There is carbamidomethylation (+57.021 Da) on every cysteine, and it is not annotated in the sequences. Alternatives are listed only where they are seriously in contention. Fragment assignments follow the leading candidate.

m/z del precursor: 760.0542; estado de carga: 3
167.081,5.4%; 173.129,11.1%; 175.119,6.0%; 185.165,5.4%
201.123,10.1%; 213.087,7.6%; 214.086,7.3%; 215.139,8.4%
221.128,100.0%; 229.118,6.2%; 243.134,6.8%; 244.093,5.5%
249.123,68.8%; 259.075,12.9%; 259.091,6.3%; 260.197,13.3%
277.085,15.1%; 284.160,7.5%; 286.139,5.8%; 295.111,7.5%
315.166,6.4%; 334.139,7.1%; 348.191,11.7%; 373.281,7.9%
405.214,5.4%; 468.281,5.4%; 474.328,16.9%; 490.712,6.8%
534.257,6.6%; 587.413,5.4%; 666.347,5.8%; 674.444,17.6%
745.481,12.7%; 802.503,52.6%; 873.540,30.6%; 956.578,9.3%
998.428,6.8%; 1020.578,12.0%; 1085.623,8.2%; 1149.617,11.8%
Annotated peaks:
260.20  y2 +LK
373.28  y3 +L
474.33  y4 +T
587.41  y5 +I
674.44  y6 +S
745.48  y7 +A
802.50  y8 +G
873.54  y9 +A
1020.58  y10 +M[Oxidation]
1149.62  y11 +E
249.12  b2 +TF
348.19  b3 +V
405.21  b4 +G
534.26  b5 +E
956.58  y10-CH4SO
1085.62  y11-CH4SO
998.43  b9-H2O
221.13  a2
173.13  int(SI-CO)
201.12  int(SI)
215.14  int(IT)
243.13  int(IE)
259.08  int(EM[Oxidation]-H2O)
277.09  int(EM[Oxidation])
286.14  int(VGE)
295.11  int(FM[Oxidation])
334.14  int(GEF)
ID: TFVGEFM[Oxidation]TSIEM[Oxidation]AGASITLLK
How sure: firm, 99%
Alternatives: none found
Bond coverage: 14 of 20
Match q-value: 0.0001
Source protein: phosphoenolpyruvate--glycerone phosphotransferase (dhaK, F4LVR8)
Precursor neutral mass: 2277.141 Da

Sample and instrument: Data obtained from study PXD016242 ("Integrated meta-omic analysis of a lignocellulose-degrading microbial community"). Experimental condition: organism: SEM1b microbial consortium (Ruminiclostridium thermocellum, Coprothermobacter proteolyticus, Methanothermobacter thermautotrophicus and others); material: cells from culture; medium: spruce cellulose medium; time: 23 h. Digestion enzyme: trypsin. How were the spectra acquired? On Q Exactive, using HCD.